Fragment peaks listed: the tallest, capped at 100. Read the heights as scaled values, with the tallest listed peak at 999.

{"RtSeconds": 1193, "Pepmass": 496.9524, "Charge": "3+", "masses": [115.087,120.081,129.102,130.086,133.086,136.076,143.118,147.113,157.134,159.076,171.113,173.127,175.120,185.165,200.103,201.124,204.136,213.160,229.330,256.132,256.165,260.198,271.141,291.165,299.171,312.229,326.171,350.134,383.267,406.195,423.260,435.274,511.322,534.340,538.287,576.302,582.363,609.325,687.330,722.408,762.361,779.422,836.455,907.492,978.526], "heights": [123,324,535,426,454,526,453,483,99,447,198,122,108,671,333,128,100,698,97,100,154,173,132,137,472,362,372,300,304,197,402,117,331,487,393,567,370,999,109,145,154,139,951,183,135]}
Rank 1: VLVAQAAGGLADYLK
Confidence: 0.99
PTMs: none | Elemental formula: C68H113N17O20 | Explained intensity: 70% | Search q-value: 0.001 | Stretches of unproven order: V1-L2
Peak annotations: 129.102 y_1-H2O | 130.086 y_1-NH3 | 136.076 Y immonium | 143.118 internal VA-CO | 147.113 y_1 | 171.113 internal VA | 185.165 a_2 | 200.103 internal AQ | 213.160 b_2 | 260.198 y_2 | 271.141 internal AQA | 299.171 internal VAQ | 312.229 b_3 | 350.134 internal ADY | 383.267 b_4 | 423.260 y_3 | 511.322 b_5 | 538.287 y_4 | 582.363 b_6 | 609.325 y_5 | 722.408 y_6 | 779.422 y_7 | 836.455 y_8 | 907.492 y_9 | 978.526 y_10

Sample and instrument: Conditions of this sample: organism: Anoplocephala perfoliata; material: excretory-secretory products (culture supernatant of adult worms); medium: supplemented DMEM; time: 5 h in vitro maintenance. Digestion of the proteins employed trypsin. Spectra from Q Exactive HF.